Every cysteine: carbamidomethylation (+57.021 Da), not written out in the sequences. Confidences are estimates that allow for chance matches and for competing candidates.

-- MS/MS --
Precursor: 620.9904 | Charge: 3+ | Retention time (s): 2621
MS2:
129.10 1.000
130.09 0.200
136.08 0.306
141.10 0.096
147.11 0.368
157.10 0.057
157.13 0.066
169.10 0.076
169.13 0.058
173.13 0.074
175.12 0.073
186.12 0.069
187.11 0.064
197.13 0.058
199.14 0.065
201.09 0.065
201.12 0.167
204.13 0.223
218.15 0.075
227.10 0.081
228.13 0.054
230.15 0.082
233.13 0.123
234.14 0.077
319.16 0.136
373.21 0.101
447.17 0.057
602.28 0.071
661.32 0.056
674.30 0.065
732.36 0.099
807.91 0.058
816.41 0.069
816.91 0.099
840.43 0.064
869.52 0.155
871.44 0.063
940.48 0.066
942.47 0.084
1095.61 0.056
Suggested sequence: TKDGHHVQLLANVQ[+0.9840]DGK (prob. 45%); or TKDGHHVQLLAN[+0.9840]VQDGK (prob. 40%)
Peak assignments (best match):
y1: 147.11
y2: 204.13
y3: 319.16
y6: 661.32
y7: 732.36
y15 2+: 816.41
b2: 230.15
y1-H2O: 129.10
y1-NH3: 130.09
y2-H2O: 186.12
y2-NH3: 187.11
y15-NH3 2+: 807.91
y16-H2O 2+: 871.44
internal DGHH: 447.17
y15 2+ isotope: 816.91

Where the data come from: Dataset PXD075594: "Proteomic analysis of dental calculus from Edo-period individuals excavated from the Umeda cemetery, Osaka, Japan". The sample: organism: Homo sapiens; material: dental calculus (archaeological). The digestion used trypsin. Peptides were fragmented with HCD and the spectra were recorded on Q Exactive Plus.